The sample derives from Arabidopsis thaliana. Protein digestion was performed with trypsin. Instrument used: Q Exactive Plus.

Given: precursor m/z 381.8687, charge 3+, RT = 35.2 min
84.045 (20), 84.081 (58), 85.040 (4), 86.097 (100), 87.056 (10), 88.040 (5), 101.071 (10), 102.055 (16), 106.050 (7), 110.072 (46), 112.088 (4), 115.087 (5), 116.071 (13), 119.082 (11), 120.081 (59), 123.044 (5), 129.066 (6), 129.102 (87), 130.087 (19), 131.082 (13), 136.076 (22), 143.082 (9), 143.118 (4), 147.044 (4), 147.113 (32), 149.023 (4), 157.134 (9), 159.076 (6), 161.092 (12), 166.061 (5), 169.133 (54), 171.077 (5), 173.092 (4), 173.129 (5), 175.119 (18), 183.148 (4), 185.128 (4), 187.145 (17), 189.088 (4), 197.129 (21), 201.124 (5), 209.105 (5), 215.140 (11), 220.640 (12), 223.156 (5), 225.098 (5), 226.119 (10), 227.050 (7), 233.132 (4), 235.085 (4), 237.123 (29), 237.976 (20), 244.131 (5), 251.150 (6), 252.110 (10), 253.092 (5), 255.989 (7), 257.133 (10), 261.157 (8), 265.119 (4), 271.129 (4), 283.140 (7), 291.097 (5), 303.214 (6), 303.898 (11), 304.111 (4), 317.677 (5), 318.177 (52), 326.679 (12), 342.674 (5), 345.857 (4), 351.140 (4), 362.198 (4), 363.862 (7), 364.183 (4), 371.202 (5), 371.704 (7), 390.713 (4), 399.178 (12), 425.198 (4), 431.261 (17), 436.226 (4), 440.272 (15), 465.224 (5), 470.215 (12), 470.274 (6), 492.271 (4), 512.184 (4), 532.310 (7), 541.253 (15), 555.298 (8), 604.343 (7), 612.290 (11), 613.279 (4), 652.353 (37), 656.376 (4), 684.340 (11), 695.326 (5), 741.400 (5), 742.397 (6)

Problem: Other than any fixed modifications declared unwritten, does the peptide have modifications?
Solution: No.

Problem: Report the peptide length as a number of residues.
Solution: Residues: 11.

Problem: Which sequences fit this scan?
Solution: FNHAAATIGNK
Confidence in the match: 99%

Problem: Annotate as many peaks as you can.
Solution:
84.081 K-NH3 immonium
86.097 L/I immonium
87.056 N immonium
110.072 H immonium
120.081 F immonium
129.102 y1-H2O
130.087 y1-NH3
131.082 y2^2
147.113 y1
244.131 y2-NH3
261.157 y2
271.129 b5^2
318.177 y3
399.178 b3
431.261 y4
470.215 b4
532.310 y5
541.253 b5
612.290 b6
656.376 y7-H2O
695.326 b7-H2O

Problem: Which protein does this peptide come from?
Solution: RanGAP1 interacting protein (Q8L869), residues 80 to 90; number of other genes with the same peptide: 3.

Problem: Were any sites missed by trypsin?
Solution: Missed sites: 0.

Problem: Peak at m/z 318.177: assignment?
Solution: Ion y3 is the peak at m/z 318.177: the last 3 residues (GNK), charge 1+.